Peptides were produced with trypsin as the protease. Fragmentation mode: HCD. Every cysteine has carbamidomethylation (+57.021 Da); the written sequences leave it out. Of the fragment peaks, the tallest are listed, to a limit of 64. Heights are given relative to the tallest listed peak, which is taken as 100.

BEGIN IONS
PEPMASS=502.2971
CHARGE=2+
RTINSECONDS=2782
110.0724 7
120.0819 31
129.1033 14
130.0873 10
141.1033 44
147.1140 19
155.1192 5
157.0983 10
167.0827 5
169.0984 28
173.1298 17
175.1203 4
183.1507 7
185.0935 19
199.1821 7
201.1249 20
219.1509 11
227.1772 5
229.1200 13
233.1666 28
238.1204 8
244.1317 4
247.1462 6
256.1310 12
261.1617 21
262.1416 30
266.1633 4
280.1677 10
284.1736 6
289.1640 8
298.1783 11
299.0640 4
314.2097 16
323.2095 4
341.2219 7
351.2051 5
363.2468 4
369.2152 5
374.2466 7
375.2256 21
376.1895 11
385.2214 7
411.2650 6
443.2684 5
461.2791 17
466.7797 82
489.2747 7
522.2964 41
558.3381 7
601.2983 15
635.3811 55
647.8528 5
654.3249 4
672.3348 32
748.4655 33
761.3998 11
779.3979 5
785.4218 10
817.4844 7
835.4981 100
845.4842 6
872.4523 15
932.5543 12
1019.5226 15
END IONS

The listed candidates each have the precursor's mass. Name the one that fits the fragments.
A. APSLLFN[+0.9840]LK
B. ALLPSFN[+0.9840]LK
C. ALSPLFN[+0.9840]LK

Answer: A
In terms of matched b and y ions, the counts are 11 for A, 5 for B and 7 for C.

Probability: 90%
Competing matches: APSLLFLN[+0.9840]K (prob. 10%)
Fragment ions (best match):
| m/z | ion |
|---|---|
| 120.0819 | Imm-F |
| 129.1033 | y1-18 |
| 130.0873 | y1-17 |
| 141.1033 | a2 |
| 147.1140 | y1 |
| 157.0983 | internal PS-28 |
| 167.0827 | internal PS-18 |
| 169.0984 | b2 |
| 173.1298 | internal SL-28 |
| 185.0935 | internal PS |
| 199.1821 | internal LL-28 |
| 201.1249 | internal SL |
| 227.1772 | internal LL |
| 229.1200 | internal N[+0.9840]L |
| 233.1666 | internal LF-28 |
| 238.1204 | b3-18 |
| 256.1310 | b3 |
| 261.1617 | internal LF |
| 280.1677 | internal PSL-18 |
| 298.1783 | internal PSL |
| 314.2097 | internal SLL |
| 341.2219 | a4 |
| 351.2051 | b4-18 |
| 369.2152 | b4 |
| 374.2466 | internal LLF |
| 375.2256 | y3 |
| 376.1895 | internal LFN[+0.9840] |
| 411.2650 | internal PSLL |
| 461.2791 | internal SLLF |
| 466.7797 | y8^2 |
| 489.2747 | internal LLFN[+0.9840] |
| 522.2964 | y4 |
| 635.3811 | y5 |
| 748.4655 | y6 |
| 817.4844 | y7-18 |
| 835.4981 | y7 |
| 932.5543 | y8 |